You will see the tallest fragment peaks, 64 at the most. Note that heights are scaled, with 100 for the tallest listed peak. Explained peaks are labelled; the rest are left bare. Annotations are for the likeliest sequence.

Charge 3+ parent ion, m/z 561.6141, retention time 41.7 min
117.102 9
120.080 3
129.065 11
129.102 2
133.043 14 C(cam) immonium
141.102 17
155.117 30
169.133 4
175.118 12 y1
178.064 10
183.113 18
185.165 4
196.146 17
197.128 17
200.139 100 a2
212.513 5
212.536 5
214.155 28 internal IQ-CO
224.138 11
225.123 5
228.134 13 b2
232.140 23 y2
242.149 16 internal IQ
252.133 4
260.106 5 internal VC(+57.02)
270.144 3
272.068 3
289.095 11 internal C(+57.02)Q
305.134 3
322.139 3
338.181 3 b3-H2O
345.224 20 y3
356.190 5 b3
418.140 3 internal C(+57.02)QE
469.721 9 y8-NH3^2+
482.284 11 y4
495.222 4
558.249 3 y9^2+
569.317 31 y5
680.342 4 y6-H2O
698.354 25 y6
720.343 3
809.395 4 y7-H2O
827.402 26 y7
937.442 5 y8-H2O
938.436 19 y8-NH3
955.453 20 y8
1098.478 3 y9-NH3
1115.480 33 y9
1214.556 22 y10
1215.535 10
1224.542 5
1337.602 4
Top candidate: NIQIVC(+57.02)QEESHLGR
Estimated confidence: 99%
Formula: C69H115N23O24S
Precursor mass error: -0.1 ppm
Share of listed intensity explained: 69%
Bonds covered: 12 of 13
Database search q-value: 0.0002
From protein: Methylmalonyl-CoA mutase (HYPDE_36358, N0B7D7)
Measured neutral mass: 1681.820 Da

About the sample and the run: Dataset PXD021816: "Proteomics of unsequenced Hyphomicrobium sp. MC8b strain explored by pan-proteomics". The sample was sourced from Hyphomicrobium sp. MC8b. The enzyme used for digestion was trypsin. Spectrometer: Q Exactive HF.